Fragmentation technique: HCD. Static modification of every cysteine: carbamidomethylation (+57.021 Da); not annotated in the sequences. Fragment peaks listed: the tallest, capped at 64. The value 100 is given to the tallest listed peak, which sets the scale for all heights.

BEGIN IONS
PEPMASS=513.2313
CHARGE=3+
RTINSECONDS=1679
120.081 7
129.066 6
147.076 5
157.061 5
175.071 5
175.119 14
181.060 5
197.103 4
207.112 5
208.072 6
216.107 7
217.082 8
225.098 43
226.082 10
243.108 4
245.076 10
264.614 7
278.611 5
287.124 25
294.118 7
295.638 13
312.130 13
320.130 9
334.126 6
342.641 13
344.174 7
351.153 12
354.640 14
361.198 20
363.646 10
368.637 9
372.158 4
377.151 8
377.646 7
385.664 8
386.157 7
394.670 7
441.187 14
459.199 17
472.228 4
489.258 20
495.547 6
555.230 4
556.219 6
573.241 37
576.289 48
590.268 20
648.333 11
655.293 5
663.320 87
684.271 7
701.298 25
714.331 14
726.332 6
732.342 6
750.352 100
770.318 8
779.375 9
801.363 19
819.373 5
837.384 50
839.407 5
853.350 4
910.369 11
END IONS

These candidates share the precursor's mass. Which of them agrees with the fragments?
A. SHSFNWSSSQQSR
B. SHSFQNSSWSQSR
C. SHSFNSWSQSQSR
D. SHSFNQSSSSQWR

Result: D, SHSFNQSSSSQWR. Matching b and y ions: 7 for A, 10 for B, 6 for C and 15 for D.

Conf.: confident
Marked peaks: [(750.35, "y_6"), (663.32, "y_5"), (837.38, "y_7"), (576.29, "y_4"), (225.10, "b_2"), (573.24, "b_5"), (287.12, "b_5++"), (701.30, "b_6"), (489.26, "y_3"), (361.20, "y_2"), (459.20, "b_4"), (175.12, "y_1"), (441.19, "b_4-H2O"), (342.64, "b_6-NH3++"), (312.13, "b_3"), (351.15, "b_6++"), (385.66, "b_7-H2O++"), (770.32, "b_7-H2O"), (386.16, "b_7-NH3++"), (294.12, "b_3-H2O"), (684.27, "b_6-NH3"), (394.67, "b_7++"), (120.08, "imm F"), (344.17, "y_2-NH3"), (732.34, "y_6-H2O"), (556.22, "b_5-NH3"), (175.07, "internal-SS"), (819.37, "y_7-H2O"), (278.61, "b_5-NH3++"), (157.06, "internal-SS-H2O"), (147.08, "internal-SS-CO"), (472.23, "y_3-NH3"), (197.10, "a_2"), (555.23, "b_5-H2O"), (243.11, "internal-NQ")]